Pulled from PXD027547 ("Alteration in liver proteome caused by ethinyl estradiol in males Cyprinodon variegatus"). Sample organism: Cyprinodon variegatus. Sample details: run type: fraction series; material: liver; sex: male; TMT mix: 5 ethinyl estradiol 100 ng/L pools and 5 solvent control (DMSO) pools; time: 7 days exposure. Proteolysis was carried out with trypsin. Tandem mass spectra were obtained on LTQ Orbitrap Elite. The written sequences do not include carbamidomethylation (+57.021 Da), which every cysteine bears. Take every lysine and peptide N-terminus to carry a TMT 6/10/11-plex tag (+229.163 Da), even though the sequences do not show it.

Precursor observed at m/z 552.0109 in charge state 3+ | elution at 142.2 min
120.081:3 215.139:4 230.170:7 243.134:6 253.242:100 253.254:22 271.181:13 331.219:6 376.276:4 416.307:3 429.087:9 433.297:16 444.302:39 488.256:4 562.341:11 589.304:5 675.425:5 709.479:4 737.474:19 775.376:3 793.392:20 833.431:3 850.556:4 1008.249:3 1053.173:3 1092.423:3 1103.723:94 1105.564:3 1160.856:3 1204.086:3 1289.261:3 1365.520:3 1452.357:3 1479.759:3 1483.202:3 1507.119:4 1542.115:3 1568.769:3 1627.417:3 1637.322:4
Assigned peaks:
m/z 230.170: tag ion
m/z 331.219: b1
m/z 376.276: y1
m/z 416.307: a2
m/z 433.297: y2
m/z 444.302: b2
m/z 562.341: y3
m/z 675.425: y4
m/z 709.479: a5
m/z 737.474: b5
m/z 850.556: b6
Peptide: TLPPVLELEGK
Conf.: confident
Modified residues: only the fixed ones; Elemental formula: C71[13C]8H134N14[15N]2O21; Error: -0.6 ppm; Intensity explained: 26%; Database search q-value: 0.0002; Protein: Adenylyl cyclase-associated protein (A0A3Q2D8C3); Location: 318-328; Species: Cyprinodon variegatus